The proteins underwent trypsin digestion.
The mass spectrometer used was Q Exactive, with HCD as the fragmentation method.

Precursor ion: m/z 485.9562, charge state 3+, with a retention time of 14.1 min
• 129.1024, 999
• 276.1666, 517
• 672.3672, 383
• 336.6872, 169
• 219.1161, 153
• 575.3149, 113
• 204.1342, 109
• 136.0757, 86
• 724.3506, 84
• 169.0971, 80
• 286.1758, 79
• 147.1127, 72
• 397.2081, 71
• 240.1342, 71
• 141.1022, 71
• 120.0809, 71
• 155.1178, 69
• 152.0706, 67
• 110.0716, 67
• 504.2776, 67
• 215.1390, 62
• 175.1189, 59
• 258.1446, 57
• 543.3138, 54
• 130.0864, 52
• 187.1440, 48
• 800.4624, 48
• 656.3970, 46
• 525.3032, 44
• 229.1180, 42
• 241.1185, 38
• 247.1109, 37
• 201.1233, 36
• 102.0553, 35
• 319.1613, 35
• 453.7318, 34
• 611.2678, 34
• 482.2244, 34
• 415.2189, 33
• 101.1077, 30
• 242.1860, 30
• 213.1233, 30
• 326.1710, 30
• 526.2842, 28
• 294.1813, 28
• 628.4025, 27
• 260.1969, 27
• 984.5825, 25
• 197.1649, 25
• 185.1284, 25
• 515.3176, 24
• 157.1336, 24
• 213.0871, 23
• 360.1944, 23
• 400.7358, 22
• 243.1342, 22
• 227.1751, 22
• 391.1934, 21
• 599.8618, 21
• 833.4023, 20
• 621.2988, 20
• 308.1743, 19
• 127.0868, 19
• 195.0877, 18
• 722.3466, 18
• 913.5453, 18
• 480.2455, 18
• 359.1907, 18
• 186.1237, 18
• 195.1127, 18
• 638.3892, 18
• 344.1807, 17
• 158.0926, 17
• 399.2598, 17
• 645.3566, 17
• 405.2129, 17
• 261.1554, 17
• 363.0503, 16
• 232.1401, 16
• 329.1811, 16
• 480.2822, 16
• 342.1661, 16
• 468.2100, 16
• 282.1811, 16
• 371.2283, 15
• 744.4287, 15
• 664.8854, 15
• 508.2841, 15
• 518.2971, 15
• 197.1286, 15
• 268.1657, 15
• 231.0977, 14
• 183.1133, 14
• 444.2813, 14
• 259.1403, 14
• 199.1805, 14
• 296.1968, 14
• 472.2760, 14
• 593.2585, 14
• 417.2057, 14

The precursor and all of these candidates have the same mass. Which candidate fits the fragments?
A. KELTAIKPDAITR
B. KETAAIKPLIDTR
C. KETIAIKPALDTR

C. The matched b and y ions number 15 for A, 7 for B and 17 for C.

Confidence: 0.99
Matched peaks:
101.1077,a1
102.0553,imm. E
158.0926,y1-17
175.1189,y1
240.1342,b2-18
241.1185,b2-17
258.1446,b2
259.1403,y2-17
268.1657,internal-TIA-18
276.1666,y2
282.1811,internal-PAL
286.1758,internal-TIA
326.1710,internal-ETI-18
336.6872,y6^2+
342.1661,b3-17
344.1807,internal-ETI
359.1907,b3
391.1934,y3
397.2081,internal-PALD
399.2598,internal-TIAI
400.7358,y7^2+
415.2189,internal-ETIA
444.2813,a4
472.2760,b4
480.2822,precursor-17^3+
504.2776,y4
515.3176,a5
525.3032,b5-18
526.2842,b5-17
543.3138,b5
575.3149,y5
599.8618,y11^2+
628.4025,a6
638.3892,b6-18
656.3970,b6
672.3672,y6
800.4624,y7
913.5453,y8
984.5825,y9